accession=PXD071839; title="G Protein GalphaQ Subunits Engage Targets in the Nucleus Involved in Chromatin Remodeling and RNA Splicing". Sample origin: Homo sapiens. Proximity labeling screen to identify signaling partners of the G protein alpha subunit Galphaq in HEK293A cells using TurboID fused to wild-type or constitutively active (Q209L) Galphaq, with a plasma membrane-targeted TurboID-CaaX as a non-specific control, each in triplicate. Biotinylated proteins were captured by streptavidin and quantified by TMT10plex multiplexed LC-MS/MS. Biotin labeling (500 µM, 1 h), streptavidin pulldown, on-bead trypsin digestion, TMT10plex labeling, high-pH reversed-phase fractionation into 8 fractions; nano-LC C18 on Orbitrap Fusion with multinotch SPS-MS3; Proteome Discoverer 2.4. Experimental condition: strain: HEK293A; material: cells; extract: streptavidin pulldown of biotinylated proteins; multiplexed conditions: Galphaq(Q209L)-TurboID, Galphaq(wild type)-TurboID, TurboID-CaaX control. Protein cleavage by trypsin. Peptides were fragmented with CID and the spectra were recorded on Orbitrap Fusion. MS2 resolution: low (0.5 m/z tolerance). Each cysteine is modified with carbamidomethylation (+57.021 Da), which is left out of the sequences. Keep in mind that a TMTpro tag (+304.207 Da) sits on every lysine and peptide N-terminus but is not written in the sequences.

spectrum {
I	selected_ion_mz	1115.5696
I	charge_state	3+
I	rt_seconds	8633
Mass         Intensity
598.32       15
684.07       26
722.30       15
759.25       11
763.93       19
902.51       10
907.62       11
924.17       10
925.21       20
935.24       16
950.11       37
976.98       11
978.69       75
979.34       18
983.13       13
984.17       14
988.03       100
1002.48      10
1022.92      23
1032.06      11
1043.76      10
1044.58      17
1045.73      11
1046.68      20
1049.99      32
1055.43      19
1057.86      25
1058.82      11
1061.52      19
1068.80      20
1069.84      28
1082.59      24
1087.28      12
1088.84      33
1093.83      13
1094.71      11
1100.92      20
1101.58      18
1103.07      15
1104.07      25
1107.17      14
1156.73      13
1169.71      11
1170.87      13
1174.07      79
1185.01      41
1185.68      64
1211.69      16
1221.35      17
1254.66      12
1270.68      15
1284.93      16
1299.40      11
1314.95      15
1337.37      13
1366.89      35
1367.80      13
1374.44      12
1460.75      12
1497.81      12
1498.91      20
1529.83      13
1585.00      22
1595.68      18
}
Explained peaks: 598.32 (y2); 1156.73 (y7); 1366.89 (y9); 684.07 (y9²⁺); 763.93 (y10²⁺); 1107.17 (y17²⁺); 1061.52 (b6); 1460.75 (b10); 1374.44 (b22²⁺); 1367.80 (y9+i)
Sequences that fit:
  TEAYEYAQSLGAETCPLPSFQVFK (prob. 90%)
PTMs: only the fixed ones | Chemical formula: C140[13C]14H232N30[15N]4O46S | Calculated monoisotopic mass: 3343.6932 Da | Error: -1.9 ppm | Matched intensity: 13% | Bond coverage: 7 of 23 | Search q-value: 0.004 | Protein's organism: Homo sapiens